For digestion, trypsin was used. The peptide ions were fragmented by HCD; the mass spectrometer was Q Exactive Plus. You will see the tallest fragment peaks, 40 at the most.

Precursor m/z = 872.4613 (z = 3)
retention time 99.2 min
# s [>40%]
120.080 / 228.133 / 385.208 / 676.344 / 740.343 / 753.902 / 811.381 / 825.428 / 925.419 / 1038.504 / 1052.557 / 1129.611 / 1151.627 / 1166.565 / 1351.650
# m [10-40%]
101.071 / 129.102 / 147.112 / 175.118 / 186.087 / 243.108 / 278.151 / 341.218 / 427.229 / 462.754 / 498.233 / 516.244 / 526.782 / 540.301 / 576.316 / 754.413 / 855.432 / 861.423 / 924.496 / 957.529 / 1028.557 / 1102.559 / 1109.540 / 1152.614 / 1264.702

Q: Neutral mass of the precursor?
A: Subtract 1.00728 from the m/z and multiply the result by 3: 2614.362 Da.

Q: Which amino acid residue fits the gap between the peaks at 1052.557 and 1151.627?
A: The residue mass of valine (V) is 99.068, which matches the gap of 99.070.

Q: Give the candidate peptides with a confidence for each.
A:
* VGLDPETIVQVIGQGAINAPM(ox)FAMK | 0.95

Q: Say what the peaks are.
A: 101.071: Imm-Q | 120.080: Imm-F | 129.102: a2 | 147.112: y1 | 186.087: internal GQ | 228.133: internal VQ | 243.108: internal GQG | 278.151: y2 | 341.218: internal IVQ | 385.208: b4 | 540.301: internal PETIV | 676.344: y6-CH4SO | 740.343: y6 | 811.381: y7 | 825.428: b8 | 861.423: y8-CH4SO | 924.496: b9 | 925.419: y8 | 1038.504: y9 | 1052.557: b10 | 1102.559: y11-CH4SO | 1109.540: y10 | 1151.627: b11 | 1166.565: y11 | 1264.702: b12 | 1351.650: y13

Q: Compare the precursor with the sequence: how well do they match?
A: The calculated m/z equals 872.4572; accordingly, the error equals +4.7 ppm.

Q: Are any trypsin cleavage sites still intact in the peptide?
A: No.

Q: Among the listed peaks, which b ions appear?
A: b4, b8, b9, b10, b11 and b12.

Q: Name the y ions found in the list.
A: y1, y2, y6, y7, y8, y9, y10, y11 and y13.